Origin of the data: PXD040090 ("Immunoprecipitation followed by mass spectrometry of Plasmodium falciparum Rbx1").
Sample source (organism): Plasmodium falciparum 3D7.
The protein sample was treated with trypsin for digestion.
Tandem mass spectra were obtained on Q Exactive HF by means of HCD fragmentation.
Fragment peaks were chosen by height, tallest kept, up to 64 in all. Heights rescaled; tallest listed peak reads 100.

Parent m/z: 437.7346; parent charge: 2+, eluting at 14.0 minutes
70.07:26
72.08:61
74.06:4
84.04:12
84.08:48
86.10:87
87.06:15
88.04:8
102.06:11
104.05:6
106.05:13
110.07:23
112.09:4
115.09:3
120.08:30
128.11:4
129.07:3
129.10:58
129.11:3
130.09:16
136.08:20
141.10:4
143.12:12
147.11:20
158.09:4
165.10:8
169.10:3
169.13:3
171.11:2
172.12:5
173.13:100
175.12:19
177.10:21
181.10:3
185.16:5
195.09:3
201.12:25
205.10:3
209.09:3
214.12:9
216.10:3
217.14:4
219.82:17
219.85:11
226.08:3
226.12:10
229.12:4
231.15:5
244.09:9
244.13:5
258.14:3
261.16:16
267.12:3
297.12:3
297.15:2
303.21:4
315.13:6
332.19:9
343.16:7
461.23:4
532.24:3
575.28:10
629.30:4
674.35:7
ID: SLVNEANK, probability 99%
Intensity explained: 63% | Cleavages seen: 6 of 7 | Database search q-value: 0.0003 | From protein: Aconitate hydratase (PF3D7_1342100, Q8IDR8) | Protein positions: 902-909
Peak assignments: 72.08: imm V | 84.04: imm E-H2O | 84.08: imm K-NH3 | 86.10: imm L/I | 87.06: imm N | 102.06: imm E | 129.10: y1-H2O | 130.09: y1-NH3 | 147.11: y1 | 173.13: a2 | 201.12: b2 | 214.12: internal-VN | 216.10: internal-NE-CO | 226.08: internal-NE-H2O | 244.09: internal-NE | 244.13: y2-NH3 | 261.16: y2 | 297.12: internal-NEA-H2O | 315.13: internal-NEA | 332.19: y3 | 343.16: internal-VNE | 461.23: y4 | 575.28: y5 | 674.35: y6